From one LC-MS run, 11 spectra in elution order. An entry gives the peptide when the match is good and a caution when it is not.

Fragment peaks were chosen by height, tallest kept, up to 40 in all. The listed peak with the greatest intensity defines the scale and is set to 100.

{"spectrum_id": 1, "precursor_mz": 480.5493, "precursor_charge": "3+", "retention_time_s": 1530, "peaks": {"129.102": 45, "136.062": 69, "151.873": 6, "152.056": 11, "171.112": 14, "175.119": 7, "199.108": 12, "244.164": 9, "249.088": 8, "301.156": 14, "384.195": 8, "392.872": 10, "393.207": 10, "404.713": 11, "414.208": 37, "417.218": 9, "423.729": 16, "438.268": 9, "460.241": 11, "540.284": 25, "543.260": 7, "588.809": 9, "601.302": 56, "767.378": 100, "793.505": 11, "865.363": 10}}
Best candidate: TPTM[Oxidation]KPS[Phospho]PSQNR
Chance of being right: 0.90
Bonds covered: 5 of 11
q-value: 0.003
Order not fixed by the main ion series: T1-P2, T3-K5, P6-S7, P8-S9, Q10-N11
Annotation:
* 171.112 = a2
* 175.119 = y1
* 199.108 = b2
* 249.088 = int. TM[Oxidation]
* 301.156 = y5 2+
* 384.195 = y7-H3PO4 2+
* 417.218 = y3
* 601.302 = y5
* 767.378 = y7-H3PO4
* 865.363 = y7

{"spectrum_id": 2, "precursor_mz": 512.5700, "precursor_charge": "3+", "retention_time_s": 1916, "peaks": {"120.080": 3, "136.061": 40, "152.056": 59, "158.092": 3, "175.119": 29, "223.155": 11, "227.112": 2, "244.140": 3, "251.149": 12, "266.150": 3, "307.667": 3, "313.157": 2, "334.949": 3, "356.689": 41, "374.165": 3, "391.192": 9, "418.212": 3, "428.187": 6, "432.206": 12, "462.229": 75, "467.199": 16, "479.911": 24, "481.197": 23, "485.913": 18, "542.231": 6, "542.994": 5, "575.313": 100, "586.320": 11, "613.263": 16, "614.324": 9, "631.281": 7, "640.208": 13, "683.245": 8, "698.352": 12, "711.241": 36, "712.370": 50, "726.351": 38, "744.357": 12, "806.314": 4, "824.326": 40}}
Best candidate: SRS[Phospho]DNALHLASER
Chance of being right: 0.98
Bonds covered: 8 of 12
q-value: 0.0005
Order not fixed by the main ion series: S1-R2, S3-N5, S11-E12
Annotation:
* 158.092 = y1-NH3
* 175.119 = y1
* 223.155 = int. LH-CO
* 227.112 = b2-NH3
* 244.140 = b2
* 251.149 = int. LH
* 313.157 = b3-H3PO4
* 356.689 = y6 2+
* 374.165 = y3-NH3
* 391.192 = y3
* 428.187 = b4-H3PO4
* 432.206 = b8-H3PO4 2+
* 462.229 = y4
* 479.911 = parent-H3PO4 3+
* 481.197 = b8 2+
* 542.231 = b5-H3PO4
* 575.313 = y5
* 613.263 = b6-H3PO4
* 640.208 = b5
* 683.245 = a6
* 711.241 = b6
* 712.370 = y6
* 726.351 = b7-H3PO4
* 806.314 = b7-H2O
* 824.326 = b7

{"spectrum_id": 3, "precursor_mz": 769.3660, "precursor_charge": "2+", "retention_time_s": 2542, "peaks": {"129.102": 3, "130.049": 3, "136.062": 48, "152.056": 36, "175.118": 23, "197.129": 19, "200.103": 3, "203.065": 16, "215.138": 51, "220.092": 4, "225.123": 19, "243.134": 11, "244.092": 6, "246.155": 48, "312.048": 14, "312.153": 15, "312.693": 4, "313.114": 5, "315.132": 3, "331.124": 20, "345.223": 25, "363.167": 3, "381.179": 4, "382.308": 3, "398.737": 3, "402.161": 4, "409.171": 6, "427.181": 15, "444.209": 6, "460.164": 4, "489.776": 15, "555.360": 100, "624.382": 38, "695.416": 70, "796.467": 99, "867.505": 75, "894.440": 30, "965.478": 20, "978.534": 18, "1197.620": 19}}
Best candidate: ELSDQATAS[Phospho]PIVAR
Chance of being right: 0.99
Bonds covered: 7 of 13
Order not fixed by the main ion series: E1-L2, S3-Q5, T7-S9, P10-I11
Annotation:
* 175.118 = y1
* 200.103 = int. QA
* 203.065 = int. SD
* 215.138 = a2
* 225.123 = b2-H2O
* 243.134 = b2
* 244.092 = int. DQ
* 246.155 = y2
* 312.153 = b3-H2O
* 313.114 = int. SDQ-H2O
* 331.124 = int. SDQ
* 345.223 = y3
* 398.737 = y8-H3PO4 2+
* 402.161 = int. SDQA
* 427.181 = b4-H2O
* 444.209 = int. LSDQ
* 555.360 = y5
* 624.382 = y6-H3PO4
* 695.416 = y7-H3PO4
* 796.467 = y8-H3PO4
* 867.505 = y9-H3PO4
* 894.440 = y8
* 965.478 = y9
* 1197.620 = y12-H3PO4

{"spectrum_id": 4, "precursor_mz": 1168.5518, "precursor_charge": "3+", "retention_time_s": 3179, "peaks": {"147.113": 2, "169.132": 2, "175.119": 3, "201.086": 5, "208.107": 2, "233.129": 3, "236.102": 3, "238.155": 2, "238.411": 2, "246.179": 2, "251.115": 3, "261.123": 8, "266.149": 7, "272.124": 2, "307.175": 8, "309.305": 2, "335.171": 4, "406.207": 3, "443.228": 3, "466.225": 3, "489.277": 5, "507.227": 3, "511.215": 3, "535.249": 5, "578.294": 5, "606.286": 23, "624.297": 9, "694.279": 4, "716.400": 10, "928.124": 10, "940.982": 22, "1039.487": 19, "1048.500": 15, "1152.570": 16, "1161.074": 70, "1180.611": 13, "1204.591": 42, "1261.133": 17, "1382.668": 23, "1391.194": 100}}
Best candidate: AEASSPVPYLSPET[Phospho]NPASSTSAVNHNVNLTNVR
Chance of being right: 0.35
Alternatives: AEASSPVPYLS[Phospho]PETNPASSTSAVNHNVNLTNVR, probability 0.25; AEASS[Phospho]PVPYLSPETNPASSTSAVNHNVNLTNVR, probability 0.10; AEASSPVPYLSPETNPASSTS[Phospho]AVNHNVNLTNVR, probability 0.05
The fragments leave the site open.
Annotation (top candidate):
* 175.119 = y1
* 201.086 = b2
* 272.124 = b3
* 489.277 = y4
* 624.297 = b7-H2O
* 716.400 = y6
* 940.982 = y18 2+
* 1152.570 = y22-H3PO4 2+
* 1180.611 = y10
* 1382.668 = y26-H3PO4 2+

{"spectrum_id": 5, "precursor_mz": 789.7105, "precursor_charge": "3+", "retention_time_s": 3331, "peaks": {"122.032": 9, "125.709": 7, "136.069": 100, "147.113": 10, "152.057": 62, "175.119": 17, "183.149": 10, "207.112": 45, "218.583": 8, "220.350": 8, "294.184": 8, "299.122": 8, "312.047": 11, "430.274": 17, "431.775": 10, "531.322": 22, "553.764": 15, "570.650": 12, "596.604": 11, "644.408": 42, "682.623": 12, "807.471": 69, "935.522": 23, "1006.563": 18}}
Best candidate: YAGALRAS[Phospho]GEM[Oxidation]ASAQYITAALR
Chance of being right: 0.60
Alternatives: YAGALRASGEM[Oxidation]AS[Phospho]AQYITAALR, probability 0.30
The fragments leave the site open.
Annotation (top candidate):
* 175.119 = y1
* 207.112 = a2
* 430.274 = y4
* 531.322 = y5
* 644.408 = y6
* 807.471 = y7
* 935.522 = y8
* 1006.563 = y9

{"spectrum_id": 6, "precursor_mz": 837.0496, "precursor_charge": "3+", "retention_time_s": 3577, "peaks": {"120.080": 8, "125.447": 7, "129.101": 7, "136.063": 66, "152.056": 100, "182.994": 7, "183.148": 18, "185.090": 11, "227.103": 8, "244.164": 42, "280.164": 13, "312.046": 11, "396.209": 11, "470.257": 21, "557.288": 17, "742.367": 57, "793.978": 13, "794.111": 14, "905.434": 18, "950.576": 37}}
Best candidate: LSEPSLPIEDS[Phospho]QDLYNASPEPK
Chance of being right: 0.20
Alternatives: LSEPS[Phospho]LPIEDSQDLYNASPEPK, probability 0.20; LS[Phospho]EPSLPIEDSQDLYNASPEPK, probability 0.15
The fragments leave the site open.
Annotation (top candidate):
* 129.101 = y1-H2O
* 244.164 = y2
* 470.257 = y4
* 557.288 = y5
* 742.367 = y7
* 905.434 = y8

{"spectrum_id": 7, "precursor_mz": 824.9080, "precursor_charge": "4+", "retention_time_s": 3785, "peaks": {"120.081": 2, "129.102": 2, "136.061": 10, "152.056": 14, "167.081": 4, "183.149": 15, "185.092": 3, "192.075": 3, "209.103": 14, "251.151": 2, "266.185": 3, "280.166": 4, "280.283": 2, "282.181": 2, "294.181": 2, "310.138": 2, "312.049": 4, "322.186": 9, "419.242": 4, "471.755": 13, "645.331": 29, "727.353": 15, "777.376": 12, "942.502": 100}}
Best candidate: AHLESLVASRPS[Phospho]PQPLAET[Phospho]PIPSLPEFPR
Chance of being right: 0.30
Alternatives: AHLES[Phospho]LVASRPSPQPLAET[Phospho]PIPSLPEFPR, probability 0.15; AHLESLVAS[Phospho]RPSPQPLAET[Phospho]PIPSLPEFPR, probability 0.05
The fragments leave the site open.
Annotation (top candidate):
* 120.081 = imm(F)
* 167.081 = int. PS-H2O
* 185.092 = int. PS
* 209.103 = b2
* 251.151 = int. HL
* 282.181 = int. PLA
* 322.186 = b3
* 419.242 = y3
* 471.755 = y8 2+
* 645.331 = y5
* 777.376 = b14 2+
* 942.502 = y8

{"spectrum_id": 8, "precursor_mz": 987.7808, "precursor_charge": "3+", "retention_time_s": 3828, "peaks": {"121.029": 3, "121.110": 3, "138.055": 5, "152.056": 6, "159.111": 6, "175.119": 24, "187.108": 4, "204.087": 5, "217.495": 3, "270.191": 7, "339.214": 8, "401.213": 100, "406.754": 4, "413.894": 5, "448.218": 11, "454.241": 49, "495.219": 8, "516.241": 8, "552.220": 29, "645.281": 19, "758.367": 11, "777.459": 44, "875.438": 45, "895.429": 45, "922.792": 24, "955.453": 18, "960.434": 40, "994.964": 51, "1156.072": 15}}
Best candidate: RLS[Phospho]DPLLPS[Phospho]PEDETGSLVHLEDPER
Chance of being right: 0.50
Alternatives: RLS[Phospho]DPLLPSPEDETGS[Phospho]LVHLEDPER, probability 0.25; RLS[Phospho]DPLLPSPEDET[Phospho]GSLVHLEDPER, probability 0.15
The fragments leave the site open.
Annotation (top candidate):
* 175.119 = y1
* 270.191 = b2
* 339.214 = b3-H3PO4
* 401.213 = y3
* 448.218 = y7 2+
* 454.241 = b4-H3PO4
* 495.219 = int. HLED
* 516.241 = y4
* 552.220 = b4
* 645.281 = y5
* 758.367 = y6
* 777.459 = b7-H3PO4
* 875.438 = b7
* 895.429 = y7
* 955.453 = b8-NH3
* 994.964 = y18-H3PO4 2+

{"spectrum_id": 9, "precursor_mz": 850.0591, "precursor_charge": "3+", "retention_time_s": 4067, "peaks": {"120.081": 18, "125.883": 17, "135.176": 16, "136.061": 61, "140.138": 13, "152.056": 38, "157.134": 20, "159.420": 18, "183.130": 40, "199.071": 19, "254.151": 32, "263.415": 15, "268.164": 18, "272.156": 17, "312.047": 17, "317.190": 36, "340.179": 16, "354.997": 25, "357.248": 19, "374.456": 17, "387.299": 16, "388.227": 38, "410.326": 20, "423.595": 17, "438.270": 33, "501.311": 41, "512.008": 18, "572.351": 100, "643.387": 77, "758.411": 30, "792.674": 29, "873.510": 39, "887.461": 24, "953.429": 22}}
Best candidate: LSAITMALQYGSES[Phospho]EEDAALAAAR
Chance of being right: 0.45
Alternatives: LSAITMALQYGS[Phospho]ESEEDAALAAAR, probability 0.20; LSAITMALQY[Phospho]GSESEEDAALAAAR, probability 0.10; LSAIT[Phospho]MALQYGSESEEDAALAAAR, probability 0.10
The fragments leave the site open.
Annotation (top candidate):
* 254.151 = b3-H2O
* 272.156 = b3
* 317.190 = y3
* 388.227 = y4
* 501.311 = y5
* 572.351 = y6
* 643.387 = y7
* 758.411 = y8
* 887.461 = y9

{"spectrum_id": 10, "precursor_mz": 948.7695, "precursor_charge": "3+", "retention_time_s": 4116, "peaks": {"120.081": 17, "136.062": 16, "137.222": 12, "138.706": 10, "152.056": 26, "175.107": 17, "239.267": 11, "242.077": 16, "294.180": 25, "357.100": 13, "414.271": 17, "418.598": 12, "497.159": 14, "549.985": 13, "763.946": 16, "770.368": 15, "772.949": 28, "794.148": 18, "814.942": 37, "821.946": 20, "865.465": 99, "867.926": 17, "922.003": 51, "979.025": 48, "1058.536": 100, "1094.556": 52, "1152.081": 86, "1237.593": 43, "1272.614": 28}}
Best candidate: TTS[Phospho]GDDAC[Carbamidomethyl]NLTSFRPATLTVTNFFK
Chance of being right: 0.60
Alternatives: T[Phospho]TSGDDAC[Carbamidomethyl]NLTSFRPATLTVTNFFK, probability 0.15; TT[Phospho]SGDDAC[Carbamidomethyl]NLTSFRPATLTVTNFFK, probability 0.15
The fragments leave the site open.
Annotation (top candidate):
* 120.081 = imm(F)
* 175.107 = a2
* 294.180 = y2
* 814.942 = y14 2+
* 865.465 = y15 2+
* 922.003 = y16 2+
* 979.025 = y17 2+
* 1094.556 = y19 2+
* 1152.081 = y20 2+
* 1272.614 = y23-H3PO4 2+

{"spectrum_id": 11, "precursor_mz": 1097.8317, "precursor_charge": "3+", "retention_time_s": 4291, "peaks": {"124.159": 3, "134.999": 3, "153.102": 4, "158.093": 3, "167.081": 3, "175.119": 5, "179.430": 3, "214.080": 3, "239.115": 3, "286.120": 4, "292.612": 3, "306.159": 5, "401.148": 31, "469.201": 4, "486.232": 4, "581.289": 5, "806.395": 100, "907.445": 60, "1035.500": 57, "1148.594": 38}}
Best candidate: VASSSSGNNFLSGSPAS[Phospho]PMGDILQTPQFQMR
Chance of being right: 0.25
Alternatives: VASSSSGNNFLSGS[Phospho]PASPMGDILQTPQFQMR, probability 0.15
The fragments leave the site open.
Annotation (top candidate):
* 153.102 = b2-H2O
* 158.093 = y1-NH3
* 175.119 = y1
* 286.120 = int. PMG
* 306.159 = y2
* 401.148 = int. PMGD
* 581.289 = y4
* 806.395 = y6
* 907.445 = y7
* 1035.500 = y8
* 1148.594 = y9

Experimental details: The material is from Homo sapiens. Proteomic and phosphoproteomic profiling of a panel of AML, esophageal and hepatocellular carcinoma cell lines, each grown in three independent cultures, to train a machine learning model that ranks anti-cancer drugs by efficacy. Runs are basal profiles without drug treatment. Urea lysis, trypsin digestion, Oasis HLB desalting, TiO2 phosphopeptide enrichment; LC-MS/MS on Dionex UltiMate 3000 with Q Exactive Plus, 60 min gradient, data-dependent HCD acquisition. Digestion of the proteins employed trypsin. Instrument | Q Exactive Plus.